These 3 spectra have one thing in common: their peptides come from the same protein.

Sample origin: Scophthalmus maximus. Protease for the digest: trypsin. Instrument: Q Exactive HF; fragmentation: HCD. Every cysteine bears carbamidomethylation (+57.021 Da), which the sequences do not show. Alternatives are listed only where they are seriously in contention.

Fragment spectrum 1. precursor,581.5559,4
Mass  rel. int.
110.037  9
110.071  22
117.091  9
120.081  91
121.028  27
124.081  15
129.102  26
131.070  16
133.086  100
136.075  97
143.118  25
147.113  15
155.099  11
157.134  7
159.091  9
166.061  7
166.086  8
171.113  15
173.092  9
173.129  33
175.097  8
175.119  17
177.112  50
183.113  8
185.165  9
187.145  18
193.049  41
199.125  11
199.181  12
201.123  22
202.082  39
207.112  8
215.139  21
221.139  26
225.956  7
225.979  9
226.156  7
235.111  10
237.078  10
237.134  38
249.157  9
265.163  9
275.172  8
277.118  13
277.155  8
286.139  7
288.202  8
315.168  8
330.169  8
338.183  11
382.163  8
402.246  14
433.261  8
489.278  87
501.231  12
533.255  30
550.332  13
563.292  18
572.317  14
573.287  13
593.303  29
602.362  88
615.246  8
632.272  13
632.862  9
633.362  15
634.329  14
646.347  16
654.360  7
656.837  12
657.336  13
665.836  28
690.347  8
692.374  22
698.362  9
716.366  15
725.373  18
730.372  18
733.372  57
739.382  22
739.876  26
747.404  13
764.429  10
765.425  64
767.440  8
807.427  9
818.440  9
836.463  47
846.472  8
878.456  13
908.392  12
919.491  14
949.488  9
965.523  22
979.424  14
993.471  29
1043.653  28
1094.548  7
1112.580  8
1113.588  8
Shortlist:
#1 VHTIVVSVQHDDFISLEEQK	confident, 99%
Peak identities: [(147.113, "y1 +K"), (275.172, "y2 +Q"), (533.255, "y4 +EE"), (646.347, "y5 +L"), (733.372, "y6 +S"), (846.472, "y7 +I"), (1112.580, "y19 2+"), (237.134, "b2 +VH"), (338.183, "b3 +T"), (550.332, "b5 +IV"), (665.836, "b12 2+"), (739.382, "b13 2+ +F"), (129.102, "y1-H2O"), (433.261, "b4-H2O"), (656.837, "b12-H2O 2+"), (657.336, "b12-NH3 2+"), (730.372, "b13-H2O 2+"), (330.169, "SLE internal"), (110.071, "H immonium"), (120.081, "F immonium")]
Looks chimeric with: SNIDAMFEAYISNLR [z=3] - y1 175.119, b2 202.082, y2 288.202, b3 315.168, y3 402.246, y4 489.278, b5 501.231, y5 602.362, b6 632.272, y6 765.425, y7 836.463, b9 979.424

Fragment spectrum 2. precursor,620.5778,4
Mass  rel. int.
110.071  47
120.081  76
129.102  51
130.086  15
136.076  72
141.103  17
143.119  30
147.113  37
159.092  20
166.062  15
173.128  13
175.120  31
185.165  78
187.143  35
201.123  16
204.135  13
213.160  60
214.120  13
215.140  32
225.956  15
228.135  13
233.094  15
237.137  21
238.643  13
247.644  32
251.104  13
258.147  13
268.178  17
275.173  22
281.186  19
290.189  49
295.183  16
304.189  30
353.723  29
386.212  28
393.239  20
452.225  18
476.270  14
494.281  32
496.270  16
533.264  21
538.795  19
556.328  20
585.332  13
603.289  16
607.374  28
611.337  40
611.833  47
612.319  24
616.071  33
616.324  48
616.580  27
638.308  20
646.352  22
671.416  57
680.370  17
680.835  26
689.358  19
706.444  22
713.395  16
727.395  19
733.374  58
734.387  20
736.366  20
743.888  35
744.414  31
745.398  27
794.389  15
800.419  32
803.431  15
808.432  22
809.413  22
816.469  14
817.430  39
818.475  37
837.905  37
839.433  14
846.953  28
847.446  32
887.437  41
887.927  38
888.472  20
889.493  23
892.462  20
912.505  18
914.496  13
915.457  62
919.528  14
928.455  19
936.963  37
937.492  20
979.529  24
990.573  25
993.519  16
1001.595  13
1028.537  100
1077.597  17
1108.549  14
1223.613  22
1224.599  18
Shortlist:
#1 RVHTIVVSVQHDDFISLEEQK	confident, 99%
Peak identities: [(147.113, "y1 +K"), (275.173, "y2 +Q"), (533.264, "y4 +EE"), (646.352, "y5 +L"), (733.374, "y6 +S"), (993.519, "y8 +FI"), (1108.549, "y9 +D"), (680.835, "y11 2+ +HD"), (794.389, "y13 2+ +VQ"), (837.905, "y14 2+ +S"), (887.437, "y15 2+ +V"), (936.963, "y16 2+ +V"), (393.239, "b3 +RVH"), (494.281, "b4 +T"), (247.644, "b4 2+"), (607.374, "b5 +I"), (304.189, "b5 2+"), (706.444, "b6 +V"), (353.723, "b6 2+"), (743.888, "b13 2+"), (496.270, "b13 3+"), (817.430, "b14 2+ +F"), (129.102, "y1-H2O"), (130.086, "y1-NH3"), (258.147, "y2-NH3"), (603.289, "y10-H2O 2+"), (928.455, "y16-NH3 2+"), (120.081, "b2-NH3 2+"), (476.270, "b4-H2O"), (238.643, "b4-H2O 2+"), (295.183, "b5-H2O 2+"), (808.432, "b14-H2O 2+"), (616.071, "prec-H2O 4+"), (616.324, "prec-NH3 4+"), (452.225, "SVQH internal"), (110.071, "H immonium")]

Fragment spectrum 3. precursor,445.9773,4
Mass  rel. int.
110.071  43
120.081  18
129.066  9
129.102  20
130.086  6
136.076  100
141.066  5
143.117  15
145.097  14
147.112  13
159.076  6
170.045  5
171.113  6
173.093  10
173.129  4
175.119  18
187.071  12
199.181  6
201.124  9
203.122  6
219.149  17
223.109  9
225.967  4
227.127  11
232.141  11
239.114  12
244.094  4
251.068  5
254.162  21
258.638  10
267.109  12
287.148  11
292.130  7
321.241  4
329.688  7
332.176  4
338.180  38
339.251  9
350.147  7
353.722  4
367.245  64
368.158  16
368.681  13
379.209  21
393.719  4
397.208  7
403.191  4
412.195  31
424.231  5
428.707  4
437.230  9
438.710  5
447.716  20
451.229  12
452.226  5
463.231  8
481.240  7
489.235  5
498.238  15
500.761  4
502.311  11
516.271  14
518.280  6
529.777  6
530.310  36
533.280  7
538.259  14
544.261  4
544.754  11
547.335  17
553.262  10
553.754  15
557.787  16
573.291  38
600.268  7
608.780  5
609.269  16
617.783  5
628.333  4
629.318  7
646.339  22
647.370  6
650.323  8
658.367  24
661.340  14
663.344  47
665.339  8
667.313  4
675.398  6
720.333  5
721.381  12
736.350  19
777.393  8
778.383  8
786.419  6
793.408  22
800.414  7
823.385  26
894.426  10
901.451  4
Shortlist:
#1 RPIYQQTASYGHFGR	confident, 99%
Peak identities: [(175.119, "y1 +R"), (232.141, "y2 +G"), (379.209, "y3 +F"), (516.271, "y4 +H"), (258.638, "y4 2+"), (573.291, "y5 +G"), (287.148, "y5 2+"), (736.350, "y6 +Y"), (368.681, "y6 2+"), (823.385, "y7 +S"), (412.195, "y7 2+"), (894.426, "y8 +A"), (447.716, "y8 2+"), (498.238, "y9 2+ +T"), (254.162, "b2 +RP"), (367.245, "b3 +I"), (530.310, "b4 +Y"), (658.367, "b5 +Q"), (329.688, "b5 2+"), (786.419, "b6 +Q"), (393.719, "b6 2+"), (403.191, "y7-H2O 2+"), (438.710, "y8-H2O 2+"), (489.235, "y9-H2O 2+"), (553.262, "y10-H2O 2+"), (553.754, "y10-NH3 2+"), (617.783, "y11-NH3 2+"), (339.251, "a3"), (502.311, "a4"), (141.066, "AS-H2O internal"), (145.097, "TA-CO internal"), (159.076, "AS internal"), (173.093, "TA internal"), (292.130, "YQ internal"), (110.071, "H immonium"), (120.081, "F immonium"), (136.076, "Y immonium")]

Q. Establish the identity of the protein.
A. S-adenosylmethionine synthase (mat1a, A0A8D3DH34).

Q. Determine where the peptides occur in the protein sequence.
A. RVHTIVVSVQHDDFISLEEQK (198-218), VHTIVVSVQHDDFISLEEQK (199-218), RPIYQQTASYGHFGR (367-381).

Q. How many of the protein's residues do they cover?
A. 9% of the sequence (36 out of 394 residues).